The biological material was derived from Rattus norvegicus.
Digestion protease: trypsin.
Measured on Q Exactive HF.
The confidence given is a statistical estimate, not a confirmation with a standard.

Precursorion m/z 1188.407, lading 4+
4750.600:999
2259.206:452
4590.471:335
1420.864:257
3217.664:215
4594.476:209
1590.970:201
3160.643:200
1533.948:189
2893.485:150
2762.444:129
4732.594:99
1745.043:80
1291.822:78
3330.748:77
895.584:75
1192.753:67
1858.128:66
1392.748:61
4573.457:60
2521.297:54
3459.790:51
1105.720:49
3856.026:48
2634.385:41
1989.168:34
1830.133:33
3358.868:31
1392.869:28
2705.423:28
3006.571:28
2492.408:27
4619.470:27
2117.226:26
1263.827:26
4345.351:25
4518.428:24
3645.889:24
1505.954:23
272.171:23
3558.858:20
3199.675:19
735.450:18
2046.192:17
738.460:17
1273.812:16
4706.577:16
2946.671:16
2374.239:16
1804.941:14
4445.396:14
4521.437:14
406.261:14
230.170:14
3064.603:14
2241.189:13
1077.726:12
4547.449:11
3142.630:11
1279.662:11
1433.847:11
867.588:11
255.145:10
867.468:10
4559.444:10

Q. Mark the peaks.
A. y2 +PR = 272.171, y11 = 1279.662, y12 +I = 1392.748, y16 = 1804.941, y20 = 2259.206, y21 +D = 2374.239, y22 +F = 2521.297, y23 +I = 2634.385, y24 +A = 2705.423, y25 +G = 2762.444, y26 +M = 2893.485, y27 +I = 3006.571, y29 +PG = 3160.643, y30 +G = 3217.664, y31 +L = 3330.748, y32 +E = 3459.790, y33 +V = 3558.858, y34 +S = 3645.889, y36 +PL = 3856.026, y38 +GK[+304.2071] = 4345.351, b1 +[+304.2071]-T = 406.261, b3 +GK[+304.2071] = 895.584, b5 +PL = 1105.720, b6 +S = 1192.753, b7 +V = 1291.822, b8 +E = 1420.864, b9 +L = 1533.948, b10 +G = 1590.970, b12 +PG = 1745.043, b13 +I = 1858.128, b14 +M = 1989.168, b15 +G = 2046.192, b16 +A = 2117.226, b19 +IFD = 2492.408, b23 = 2946.671, b27 = 3358.868, y2-NH3 = 255.145, y20-H2O = 2241.189, y29-H2O = 3142.630, y30-H2O = 3199.675, b7-H2O = 1273.812, b38-NH3 = 4559.444, a3 = 867.588, a5 = 1077.726, a7 = 1263.827, a8 = 1392.869, a9 = 1505.954, a13 = 1830.133, parent = 4750.600

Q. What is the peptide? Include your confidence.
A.
#1 [+304.2071]-TGK[+304.2071]PLSVELGPGIMGAIFDGIQRPLSDISSQTQSIYIPR, confident

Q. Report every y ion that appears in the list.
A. y2, y11, y12, y16, y20, y21, y22, y23, y24, y25, y26, y27, y29, y30, y31, y32, y33, y34, y36 and y38.